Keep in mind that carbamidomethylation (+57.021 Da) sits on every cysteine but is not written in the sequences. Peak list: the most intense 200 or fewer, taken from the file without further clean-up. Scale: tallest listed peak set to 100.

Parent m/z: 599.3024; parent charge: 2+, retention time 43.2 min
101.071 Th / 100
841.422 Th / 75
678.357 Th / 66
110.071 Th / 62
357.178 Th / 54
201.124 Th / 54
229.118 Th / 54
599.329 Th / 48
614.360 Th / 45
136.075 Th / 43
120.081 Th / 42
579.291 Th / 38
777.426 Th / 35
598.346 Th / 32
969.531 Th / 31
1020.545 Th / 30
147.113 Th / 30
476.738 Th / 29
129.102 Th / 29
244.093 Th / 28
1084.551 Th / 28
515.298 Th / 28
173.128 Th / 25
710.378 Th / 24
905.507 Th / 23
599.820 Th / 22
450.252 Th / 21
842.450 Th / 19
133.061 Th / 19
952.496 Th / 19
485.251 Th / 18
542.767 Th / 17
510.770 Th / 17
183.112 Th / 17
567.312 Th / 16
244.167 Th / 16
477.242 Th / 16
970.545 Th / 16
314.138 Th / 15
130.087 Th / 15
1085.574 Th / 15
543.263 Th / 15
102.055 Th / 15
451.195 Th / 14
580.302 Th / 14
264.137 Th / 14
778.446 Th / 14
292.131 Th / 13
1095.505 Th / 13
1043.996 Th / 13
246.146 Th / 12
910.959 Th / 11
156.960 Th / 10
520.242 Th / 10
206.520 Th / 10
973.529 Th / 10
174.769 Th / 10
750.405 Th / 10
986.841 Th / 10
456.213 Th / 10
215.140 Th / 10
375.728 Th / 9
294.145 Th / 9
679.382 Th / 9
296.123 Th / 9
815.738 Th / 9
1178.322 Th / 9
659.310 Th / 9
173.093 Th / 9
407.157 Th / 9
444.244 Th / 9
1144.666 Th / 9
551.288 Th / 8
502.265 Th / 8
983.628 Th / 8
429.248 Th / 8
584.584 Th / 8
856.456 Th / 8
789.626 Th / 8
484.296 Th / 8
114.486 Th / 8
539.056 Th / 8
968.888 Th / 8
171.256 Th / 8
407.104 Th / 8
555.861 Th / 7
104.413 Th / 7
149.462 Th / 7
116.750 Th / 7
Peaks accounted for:
mz,ion
101.071,imm Q
102.055,imm E
129.102,y(1)-18
130.087,y(1)-17
136.075,imm Y
147.113,y(1)
201.124,a(2)
229.118,b(2)
294.145,y(2)
357.178,b(3)
407.157,internal DQY
450.252,y(3)
476.738,y(7)-17^2
477.242,y(7)-17^2+i
485.251,y(7)^2
520.242,b(4)
542.767,y(8)^2
579.291,y(4)
614.360,y(5)-64
678.357,y(5)
777.426,y(6)-64
841.422,y(6)
Sequence: LDQYVERM(+15.99)K (0.99)
Modifications: oxidation on M8
Calculated mass: 1196.5860 Da
Precursor error: +3.6 ppm
Matched intensity: 43%
Bonds covered: 8 of 8
Source protein: Endoplasmin (HSP90B1, P14625)
Protein positions: 524-532
Organism: Homo sapiens
Precursor neutral mass: 1196.590 Da
Order not fixed by the main ion series: none

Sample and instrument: Species sampled: Homo sapiens. Precursor fragmentation: HCD.